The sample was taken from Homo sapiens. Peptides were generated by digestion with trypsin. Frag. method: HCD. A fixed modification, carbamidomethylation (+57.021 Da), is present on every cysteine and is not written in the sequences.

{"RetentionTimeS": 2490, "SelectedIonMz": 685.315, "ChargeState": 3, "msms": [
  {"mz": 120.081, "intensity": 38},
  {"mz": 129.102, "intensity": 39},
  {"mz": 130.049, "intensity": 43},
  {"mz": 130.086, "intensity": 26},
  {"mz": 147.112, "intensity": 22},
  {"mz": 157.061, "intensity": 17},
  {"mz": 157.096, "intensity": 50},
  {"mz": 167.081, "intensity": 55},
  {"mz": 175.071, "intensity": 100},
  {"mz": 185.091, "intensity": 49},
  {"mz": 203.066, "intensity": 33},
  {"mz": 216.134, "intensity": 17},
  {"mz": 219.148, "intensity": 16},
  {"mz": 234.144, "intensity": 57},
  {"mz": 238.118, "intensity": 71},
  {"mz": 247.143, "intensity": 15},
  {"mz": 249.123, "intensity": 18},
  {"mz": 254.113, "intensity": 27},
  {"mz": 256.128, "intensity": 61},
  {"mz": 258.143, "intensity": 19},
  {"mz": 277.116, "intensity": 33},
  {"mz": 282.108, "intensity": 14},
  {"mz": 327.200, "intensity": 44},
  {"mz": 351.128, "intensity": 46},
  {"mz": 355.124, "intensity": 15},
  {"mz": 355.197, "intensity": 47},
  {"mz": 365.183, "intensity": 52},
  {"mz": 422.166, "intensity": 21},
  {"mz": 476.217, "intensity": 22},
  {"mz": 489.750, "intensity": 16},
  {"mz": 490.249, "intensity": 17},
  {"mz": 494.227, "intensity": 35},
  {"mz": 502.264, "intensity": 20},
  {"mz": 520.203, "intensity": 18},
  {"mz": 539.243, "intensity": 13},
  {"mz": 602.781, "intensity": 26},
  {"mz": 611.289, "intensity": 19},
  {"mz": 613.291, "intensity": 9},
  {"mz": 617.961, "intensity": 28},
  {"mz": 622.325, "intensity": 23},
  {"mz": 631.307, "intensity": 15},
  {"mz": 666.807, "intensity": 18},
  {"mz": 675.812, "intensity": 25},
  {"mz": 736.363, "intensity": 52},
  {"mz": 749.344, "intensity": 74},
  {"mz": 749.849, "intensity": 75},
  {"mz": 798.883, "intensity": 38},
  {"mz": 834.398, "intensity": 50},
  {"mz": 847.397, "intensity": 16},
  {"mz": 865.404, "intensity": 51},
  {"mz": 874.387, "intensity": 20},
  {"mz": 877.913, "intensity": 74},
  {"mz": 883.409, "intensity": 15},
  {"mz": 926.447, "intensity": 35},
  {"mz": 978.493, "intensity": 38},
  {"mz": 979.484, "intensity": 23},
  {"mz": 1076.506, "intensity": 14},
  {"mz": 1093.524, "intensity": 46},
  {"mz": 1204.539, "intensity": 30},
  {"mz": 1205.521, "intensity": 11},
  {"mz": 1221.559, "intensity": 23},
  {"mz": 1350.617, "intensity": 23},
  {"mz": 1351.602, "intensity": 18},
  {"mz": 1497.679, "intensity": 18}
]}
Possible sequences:
1. DSPSAVFEQDLENKEMSK, probability 99%
Modifications: none
Calculated monoisotopic mass: 2052.9310 Da
Matched intensity: 85%
Protein match: Ubiquitin carboxyl-terminal hydrolase 38 (USP38, Q8NB14)
Protein's organism: Homo sapiens
Precursor neutral mass: 2052.923 Da
Annotation: 147.11 y1 | 234.14 y2 | 365.18 y3 | 494.23 y4 | 622.33 y5 | 736.36 y6 | 865.40 y7 | 978.49 y8 | 489.75 y8^2 | 1093.52 y9 | 1221.56 y10 | 611.29 y10^2 | 1350.62 y11 | 675.81 y11^2 | 1497.68 y12 | 749.34 y12^2 | 798.88 y13^2 | 834.40 y14^2 | 877.91 y15^2 | 926.45 y16^2 | 617.96 y16^3 | 203.07 b2 | 129.10 y1-H2O | 130.09 y1-NH3 | 216.13 y2-H2O | 476.22 y4-H2O | 847.40 y7-H2O | 1204.54 y10-NH3 | 602.78 y10-NH3^2 | 666.81 y11-H2O^2 | 282.11 b3-H2O | 539.24 b6-H2O | 175.07 a2 | 157.10 int. SP-CO | 167.08 int. SP-H2O | 185.09 int. SP | 219.15 int. VF-CO | 238.12 int. PSA-H2O | 247.14 int. VF | 249.12 int. FE-CO | 256.13 int. PSA | 258.14 int. KE | 277.12 int. FE | 355.20 int. PSAV | 502.26 int. PSAVF | 520.20 int. FEQD | 631.31 int. PSAVFE | 120.08 Imm-F | 490.25 y8^2 isotope | 749.85 y12^2 isotope